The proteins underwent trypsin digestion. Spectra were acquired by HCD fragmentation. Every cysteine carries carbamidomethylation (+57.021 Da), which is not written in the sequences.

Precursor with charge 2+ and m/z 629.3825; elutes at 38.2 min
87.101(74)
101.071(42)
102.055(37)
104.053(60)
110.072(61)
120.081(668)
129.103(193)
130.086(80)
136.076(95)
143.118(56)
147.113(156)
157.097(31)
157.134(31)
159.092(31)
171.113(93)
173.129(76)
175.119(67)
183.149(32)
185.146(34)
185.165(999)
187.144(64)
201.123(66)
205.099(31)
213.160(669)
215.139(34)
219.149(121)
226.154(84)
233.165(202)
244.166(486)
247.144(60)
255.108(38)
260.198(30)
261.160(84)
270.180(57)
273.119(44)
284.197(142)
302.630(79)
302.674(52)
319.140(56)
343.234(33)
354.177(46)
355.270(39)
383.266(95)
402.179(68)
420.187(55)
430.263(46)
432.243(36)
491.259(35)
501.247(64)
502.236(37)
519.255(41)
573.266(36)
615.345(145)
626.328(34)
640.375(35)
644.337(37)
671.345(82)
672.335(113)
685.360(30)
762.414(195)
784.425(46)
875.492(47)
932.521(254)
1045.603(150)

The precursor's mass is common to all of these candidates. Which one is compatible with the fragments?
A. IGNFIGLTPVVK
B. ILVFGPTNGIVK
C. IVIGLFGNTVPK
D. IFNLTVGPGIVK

C, IVIGLFGNTVPK.

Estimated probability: 99%
Fragment matches:
mz,ion
185.165,a2
213.160,b2
120.081,imm(F)
244.166,y2
932.521,y9
233.165,internal-LF-CO
762.414,y7
129.103,y1-H2O
147.113,y1
1045.603,y10
615.345,y6
284.197,internal-IGL
383.266,b4
171.113,internal-IG
226.154,y2-H2O
261.160,internal-LF
130.086,y1-NH3
173.129,internal-TV-CO
201.123,internal-TV
270.180,internal-VIG
319.140,internal-FGN
143.118,internal-IG-CO
420.187,internal-FGNT
875.492,y8
273.119,internal-GNT
355.270,a4
255.108,internal-GNT-H2O
343.234,y3
205.099,internal-FG